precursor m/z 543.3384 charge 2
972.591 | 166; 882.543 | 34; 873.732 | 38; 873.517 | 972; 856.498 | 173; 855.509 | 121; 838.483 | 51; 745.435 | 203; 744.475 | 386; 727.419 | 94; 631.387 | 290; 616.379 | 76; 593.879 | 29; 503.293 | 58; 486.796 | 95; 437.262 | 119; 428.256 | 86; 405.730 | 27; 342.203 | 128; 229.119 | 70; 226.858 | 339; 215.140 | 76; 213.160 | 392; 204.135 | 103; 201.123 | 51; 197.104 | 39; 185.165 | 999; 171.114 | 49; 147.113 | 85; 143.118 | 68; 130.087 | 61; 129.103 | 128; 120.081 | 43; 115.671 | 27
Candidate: LVEIGRTLGK
Est. probability: 0.99
Alternatives: none found
Calculated mass: 1084.6604 Da | Precursor error: +1.7 ppm | Intensity explained: 82% | Backbone bonds with an ion: 6 of 9 | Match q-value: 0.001 | Precursor neutral mass: 1084.662 Da | Specificity: one end was not made by the enzyme | Residues the ladder does not order: G5-L8
Assignments: 147.11 is y1 | 204.14 is y2 | 631.39 is y6 | 744.48 is y7 | 873.52 is y8 | 437.26 is y8 2+ | 972.59 is y9 | 486.80 is y9 2+ | 213.16 is b2 | 342.20 is b3 | 882.54 is b8 | 129.10 is y1-H2O | 130.09 is y1-NH3 | 855.51 is y8-H2O | 856.50 is y8-NH3 | 428.26 is y8-H2O 2+ | 185.17 is a2 | 143.12 is internal IG-CO | 171.11 is internal IG | 201.12 is internal VE-CO | 215.14 is internal TL | 229.12 is internal VE

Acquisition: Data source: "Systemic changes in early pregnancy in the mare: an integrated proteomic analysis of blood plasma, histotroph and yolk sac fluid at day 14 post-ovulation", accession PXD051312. Origin (species): Equus caballus. Sample details: health: non-pregnant; time: day 14 post-ovulation. Digestion enzyme: trypsin. Fragmentation technique: HCD.